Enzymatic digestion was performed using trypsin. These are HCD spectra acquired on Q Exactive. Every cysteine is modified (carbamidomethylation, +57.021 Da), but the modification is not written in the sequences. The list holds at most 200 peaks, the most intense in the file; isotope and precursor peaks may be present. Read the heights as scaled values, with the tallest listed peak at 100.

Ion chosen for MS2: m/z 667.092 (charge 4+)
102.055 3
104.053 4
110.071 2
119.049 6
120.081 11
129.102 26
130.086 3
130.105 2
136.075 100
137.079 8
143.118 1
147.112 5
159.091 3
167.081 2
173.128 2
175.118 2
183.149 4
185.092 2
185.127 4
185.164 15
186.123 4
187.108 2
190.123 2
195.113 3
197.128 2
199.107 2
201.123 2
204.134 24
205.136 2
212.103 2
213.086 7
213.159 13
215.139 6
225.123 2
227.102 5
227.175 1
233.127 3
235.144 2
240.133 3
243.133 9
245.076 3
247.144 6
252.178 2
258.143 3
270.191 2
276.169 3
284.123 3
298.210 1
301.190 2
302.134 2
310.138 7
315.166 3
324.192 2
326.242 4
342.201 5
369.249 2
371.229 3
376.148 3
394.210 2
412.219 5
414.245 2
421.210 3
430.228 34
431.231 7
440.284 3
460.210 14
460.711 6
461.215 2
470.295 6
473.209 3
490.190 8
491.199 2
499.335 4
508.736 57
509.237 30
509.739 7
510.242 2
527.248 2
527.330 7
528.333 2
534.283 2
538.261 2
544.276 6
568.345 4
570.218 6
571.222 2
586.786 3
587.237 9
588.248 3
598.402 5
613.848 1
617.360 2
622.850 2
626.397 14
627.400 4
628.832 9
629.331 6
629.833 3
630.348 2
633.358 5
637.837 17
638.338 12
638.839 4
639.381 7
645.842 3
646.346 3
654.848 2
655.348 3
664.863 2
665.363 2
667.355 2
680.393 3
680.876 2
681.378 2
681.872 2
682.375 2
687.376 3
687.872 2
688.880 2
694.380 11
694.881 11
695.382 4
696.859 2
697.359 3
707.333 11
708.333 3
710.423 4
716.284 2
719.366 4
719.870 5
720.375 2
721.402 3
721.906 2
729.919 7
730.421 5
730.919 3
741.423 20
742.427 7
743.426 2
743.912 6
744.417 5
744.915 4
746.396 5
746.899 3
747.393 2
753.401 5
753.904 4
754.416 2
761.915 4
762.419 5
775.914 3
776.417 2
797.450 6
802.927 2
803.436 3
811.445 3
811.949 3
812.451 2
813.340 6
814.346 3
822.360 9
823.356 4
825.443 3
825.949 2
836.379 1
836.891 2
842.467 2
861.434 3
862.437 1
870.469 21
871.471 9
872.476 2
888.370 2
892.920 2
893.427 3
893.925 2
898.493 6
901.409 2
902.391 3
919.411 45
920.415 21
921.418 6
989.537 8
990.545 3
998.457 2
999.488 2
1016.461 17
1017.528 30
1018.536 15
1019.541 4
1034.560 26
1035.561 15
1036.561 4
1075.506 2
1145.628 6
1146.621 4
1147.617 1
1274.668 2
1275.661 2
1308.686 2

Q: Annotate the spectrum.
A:
ion	m/z
E immonium	102.055
F immonium	120.081
y1-H2O	129.102
y1-NH3	130.086
y1-H2O iso1	130.105
Y immonium	136.075
Y immonium iso1	137.079
y1	147.112
SL-CO internal	173.128
PD-CO internal	185.092
LV-CO internal	185.164
y2-H2O	186.123
y2-NH3	187.108
PP internal	195.113
PE-CO internal	199.107
SL internal	201.123
y2	204.134
y2 iso1	205.136
NP internal	212.103
PD internal	213.086
LV internal	213.159
EL-CO internal	215.139
EL-H2O internal	225.123
PE internal	227.102
KE-H2O internal	240.133
EL internal	243.133
DE internal	245.076
b2-H2O	252.178
KE internal	258.143
b2	270.191
FK internal	276.169
PEG internal	284.123
PPD internal	310.138
y3-H2O	315.166
ELV-H2O internal	324.192
ELV internal	342.201
KEL internal	371.229
PDY internal	376.148
y4-H2O	412.219
b4	414.245
y4	430.228
y4 iso1	431.231
y8 2+	460.210
y8 2+ iso1	460.711
y8 2+ iso2	461.215
KELV internal	470.295
PDYN internal	490.190
a5	499.335
y9 2+	508.736
y9 2+ iso1	509.237
y9 2+ iso2	509.739
y9 2+ iso3	510.242
y5-NH3	527.248
b5	527.330
b5 iso1	528.333
y5	544.276
a6	598.402
b6	626.397
b6 iso1	627.400
b11-H2O 2+	628.832
b11-H2O 2+ iso1	629.331
b11-H2O 2+ iso2	629.833
b11 2+	637.837
b11 2+ iso1	638.338
b11 2+ iso2	638.839
b12 2+	694.380
b12 2+ iso1	694.881
b12 2+ iso2	695.382
y6	707.333
y6 iso1	708.333
PDYNPE internal	716.284
b7	741.423
b7 iso1	742.427
b7 iso2	743.426
b13 2+	743.912
b13 2+ iso1	744.417
b13 2+ iso2	744.915
y7	822.360
b14 2+	825.443
b14 2+ iso1	825.949
a8	842.467
b8	870.469
b8 iso1	871.471
b8 iso2	872.476
y8-H2O	901.409
y8-NH3	902.391
y8	919.411
y8 iso1	920.415
y8 iso2	921.418
a9	989.537
a9 iso1	990.545
y9-H2O	998.457
y9	1016.461
b9	1017.528
b9 iso1	1018.536
b9 iso2	1019.541
b10	1145.628
b11	1274.668
b11 iso1	1275.661

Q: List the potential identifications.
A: RLGSLVDEFKELVYPPDYNPEGK - 99%

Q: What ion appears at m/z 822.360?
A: m/z 822.360 is labelled y7, which refers to the last 7 residues (DYNPEGK), charge 1+.